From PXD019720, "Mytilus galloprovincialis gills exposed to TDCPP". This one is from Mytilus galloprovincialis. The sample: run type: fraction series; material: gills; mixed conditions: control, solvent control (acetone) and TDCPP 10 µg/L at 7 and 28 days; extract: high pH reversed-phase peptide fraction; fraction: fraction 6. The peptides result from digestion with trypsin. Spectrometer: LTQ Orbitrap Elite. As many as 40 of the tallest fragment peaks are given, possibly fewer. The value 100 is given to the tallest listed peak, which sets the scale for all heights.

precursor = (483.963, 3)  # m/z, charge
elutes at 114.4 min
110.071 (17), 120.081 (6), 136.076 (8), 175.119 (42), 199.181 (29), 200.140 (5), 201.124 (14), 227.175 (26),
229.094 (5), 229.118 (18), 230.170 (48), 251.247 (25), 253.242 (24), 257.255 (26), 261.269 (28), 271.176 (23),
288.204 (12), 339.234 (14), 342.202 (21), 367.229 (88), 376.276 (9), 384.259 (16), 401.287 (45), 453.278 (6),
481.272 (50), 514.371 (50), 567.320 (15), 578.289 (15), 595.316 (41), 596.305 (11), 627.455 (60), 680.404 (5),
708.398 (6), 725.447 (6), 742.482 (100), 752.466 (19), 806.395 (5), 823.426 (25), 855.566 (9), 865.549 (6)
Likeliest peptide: [TMT6plex]-HNNIDLILIR
Reliability: secure
Other candidates: none
PTMs: a TMT 6/10/11-plex tag on the N-terminus
Chemical formula: C62[13C]4H113N18[15N]O17
Theoretical neutral mass: 1448.8666 Da
Cleavages seen: 9 of 9
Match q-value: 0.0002
Source protein: Isocitrate dehydrogenase [NAD] subunit, mitochondrial (MGAL_10B086639, A0A8B6GGV0)
Location: 153-162
Precursor neutral mass: 1448.867 Da
Fragment annotation: 742.482 y6; 367.229 b1; 627.455 y5; 514.371 y4; 481.272 b2; 230.170 tag ion; 401.287 y3; 175.119 y1; 595.316 b3; 199.181 int(LI-CO); 227.175 int(LI); 823.426 b5; 271.176 y2-NH3; 342.202 int(IDL); 229.118 int(ID); 110.071 imm. H; 384.259 y3-NH3; 578.289 b3-NH3; 567.320 a3; 339.234 a1; 201.124 int(ID-CO); 288.204 y2; 855.566 y7; 453.278 a2; 708.398 b4; 806.395 b5-NH3; 229.094 int(NN); 680.404 a4